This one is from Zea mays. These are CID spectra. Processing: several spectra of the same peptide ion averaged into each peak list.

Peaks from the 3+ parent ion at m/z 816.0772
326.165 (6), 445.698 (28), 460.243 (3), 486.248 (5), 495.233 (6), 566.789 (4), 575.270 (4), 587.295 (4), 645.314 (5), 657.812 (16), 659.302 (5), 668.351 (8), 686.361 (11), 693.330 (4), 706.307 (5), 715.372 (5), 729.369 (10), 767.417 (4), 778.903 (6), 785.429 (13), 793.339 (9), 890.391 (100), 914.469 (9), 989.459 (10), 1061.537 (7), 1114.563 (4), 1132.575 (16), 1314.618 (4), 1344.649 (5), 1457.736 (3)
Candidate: LGSEVTVVEFAPDIVPSMDGEVR
Probability correct: 99%
Calculated monoisotopic mass: 2445.2097 Da
Intensity explained: 89%
Residues the ladder does not order: L1-V5, P12-D13, G20-R23
Annotated peaks:
y8: 890.391
y8++: 445.698
y12++: 657.812
b11: 1132.575
b8: 785.429
b7: 686.361
y9: 989.459
b9: 914.469
y7: 793.339
b7-H2O: 668.351
b10: 1061.537
y9++: 495.233
internal-PDI: 326.165
y6: 706.307
b13: 1344.649
b5: 486.248
y5: 575.270
b6: 587.295
y13++: 693.330
b8-H2O: 767.417
y12: 1314.618
b11-H2O: 1114.563
b14: 1457.736
y4: 460.243